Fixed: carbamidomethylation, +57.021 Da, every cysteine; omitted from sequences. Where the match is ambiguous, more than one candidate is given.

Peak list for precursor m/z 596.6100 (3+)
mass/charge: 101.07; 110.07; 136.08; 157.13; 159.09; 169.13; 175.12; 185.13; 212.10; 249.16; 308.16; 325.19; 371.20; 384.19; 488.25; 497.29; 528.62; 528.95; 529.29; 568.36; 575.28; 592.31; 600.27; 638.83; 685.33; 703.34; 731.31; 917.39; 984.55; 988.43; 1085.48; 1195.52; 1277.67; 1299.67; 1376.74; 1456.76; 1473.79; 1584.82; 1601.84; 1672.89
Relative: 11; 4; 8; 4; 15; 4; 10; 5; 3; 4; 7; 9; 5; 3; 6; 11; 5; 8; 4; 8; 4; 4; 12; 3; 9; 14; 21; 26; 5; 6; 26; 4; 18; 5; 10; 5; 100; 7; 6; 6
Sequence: NPIYSQPAWMNDSHK (confidence 99%)
PTMs: none
Calculated monoisotopic mass: 1786.8097 Da
Error: -0.9 ppm
Intensity explained: 45%
Bonds covered: 10 of 14
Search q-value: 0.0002
Neutral mass: 1786.808 Da
Order taken from the database: N1-P2, N11-D12, S13-K15
Peak assignments:
imm Q: 101.07
imm H: 110.07
imm Y: 136.08
imm W: 159.09
b2: 212.10
b3-NH3: 308.16
b3: 325.19
y3: 371.20
int(SQPA): 384.19
b4: 488.25
b5: 575.28
y5: 600.27
b6-H2O: 685.33
b6: 703.34
y6: 731.31
y7: 917.39
y8: 988.43
y9: 1085.48
y10-H2O: 1195.52

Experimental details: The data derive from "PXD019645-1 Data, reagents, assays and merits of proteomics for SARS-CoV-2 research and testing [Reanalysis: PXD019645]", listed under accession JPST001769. The digest was prepared with trypsin. Acquisition was done on Orbitrap Fusion Lumos.